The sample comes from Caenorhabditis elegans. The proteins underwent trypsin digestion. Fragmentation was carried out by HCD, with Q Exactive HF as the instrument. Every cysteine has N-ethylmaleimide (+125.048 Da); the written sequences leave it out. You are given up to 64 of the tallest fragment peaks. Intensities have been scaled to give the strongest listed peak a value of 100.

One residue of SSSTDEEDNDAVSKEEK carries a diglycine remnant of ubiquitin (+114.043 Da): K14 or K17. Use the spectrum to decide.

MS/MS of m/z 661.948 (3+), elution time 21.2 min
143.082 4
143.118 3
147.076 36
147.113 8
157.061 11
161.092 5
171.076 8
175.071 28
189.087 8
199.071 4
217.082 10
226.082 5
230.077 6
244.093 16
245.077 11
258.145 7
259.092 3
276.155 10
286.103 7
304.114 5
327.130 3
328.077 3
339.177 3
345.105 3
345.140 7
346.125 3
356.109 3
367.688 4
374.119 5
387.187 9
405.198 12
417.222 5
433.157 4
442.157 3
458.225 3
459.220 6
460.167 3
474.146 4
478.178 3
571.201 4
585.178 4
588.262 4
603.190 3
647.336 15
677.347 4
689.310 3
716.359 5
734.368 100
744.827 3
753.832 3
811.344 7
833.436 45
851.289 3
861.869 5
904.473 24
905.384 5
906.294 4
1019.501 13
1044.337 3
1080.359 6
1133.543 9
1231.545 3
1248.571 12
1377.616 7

The position is K14, as in SSSTDEEDNDAVSK(gg)EEK. The fragment evidence, y1+ at 147.113, y2+ at 276.155 and y3+ at 405.198, agrees with K14 but not with K17.

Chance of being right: 99%
Fragment ions: 147.076 a2+; 147.113 y1+; 157.061 b2-H2O+; 161.092 ST-CO internal; 171.076 ST-H2O internal; 175.071 b2+; 189.087 ST internal; 199.071 TD-H2O internal; 217.082 TD internal; 230.077 DN internal; 244.093 b3-H2O+; 245.077 DE internal; 258.145 y2-H2O+; 259.092 EE internal; 276.155 y2+; 286.103 STD-H2O internal; 304.114 STD internal; 345.105 DND internal; 345.140 b4-H2O+; 346.125 TDE internal; 356.109 DEE-H2O internal; 367.688 y5++; 374.119 DEE internal; 387.187 y3-H2O+; 405.198 y3+; 417.222 y6++; 433.157 STDE internal; 459.220 SK(gg)E internal; 460.167 b5-H2O+; 474.146 EDND internal; 478.178 b5+; 588.262 SK(gg)EE internal; 647.336 y4+; 689.310 y11++; 716.359 y5-H2O+; 734.368 y5+; 744.827 y12-H2O++; 753.832 y12++; 811.344 y13++; 833.436 y6+; 851.289 b8+; 861.869 y14++; 904.473 y7+; 905.384 y15++; 1019.501 y8+; 1080.359 b10+; 1133.543 y9+; 1231.545 y10-NH3+; 1248.571 y10+; 1377.616 y11+